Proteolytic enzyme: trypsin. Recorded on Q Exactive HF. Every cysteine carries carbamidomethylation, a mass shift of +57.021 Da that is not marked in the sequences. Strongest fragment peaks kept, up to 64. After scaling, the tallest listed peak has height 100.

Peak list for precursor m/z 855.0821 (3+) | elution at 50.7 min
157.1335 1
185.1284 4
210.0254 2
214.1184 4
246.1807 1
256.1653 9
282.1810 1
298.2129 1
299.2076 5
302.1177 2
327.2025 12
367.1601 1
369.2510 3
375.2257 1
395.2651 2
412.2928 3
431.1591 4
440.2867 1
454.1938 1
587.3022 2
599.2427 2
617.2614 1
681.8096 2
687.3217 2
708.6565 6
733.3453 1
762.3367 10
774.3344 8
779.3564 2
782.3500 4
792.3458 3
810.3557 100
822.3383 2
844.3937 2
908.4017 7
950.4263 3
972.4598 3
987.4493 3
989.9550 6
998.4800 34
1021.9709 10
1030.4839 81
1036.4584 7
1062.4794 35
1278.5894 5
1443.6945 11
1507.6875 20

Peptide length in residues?
Number of residues: 23.

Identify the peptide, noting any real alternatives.
IAAALPGM(+15.99)ESVTQNKQEQM(+15.99)EEVK, 99%

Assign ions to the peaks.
[(157.1335, "a(2)"), (185.1284, "b(2)"), (214.1184, "internal AAA"), (246.1807, "y(2)"), (256.1653, "b(3)"), (282.1810, "internal ALP"), (299.2076, "a(4)"), (302.1177, "internal PGM(+15.99)"), (327.2025, "b(4)"), (375.2257, "y(3)"), (412.2928, "a(5)"), (431.1591, "internal PGM(+15.99)E"), (440.2867, "b(5)"), (587.3022, "y(5)-CH4SO"), (617.2614, "internal PGM(+15.99)ESV"), (762.3367, "y(6)-NH3"), (779.3564, "y(6)"), (908.4017, "y(7)"), (972.4598, "y(8)-CH4SO"), (1021.9709, "b(19)-NH3²⁺"), (1030.4839, "b(19)²⁺"), (1036.4584, "y(8)"), (1062.4794, "y(18)²⁺"), (1278.5894, "y(10)"), (1507.6875, "y(12)")]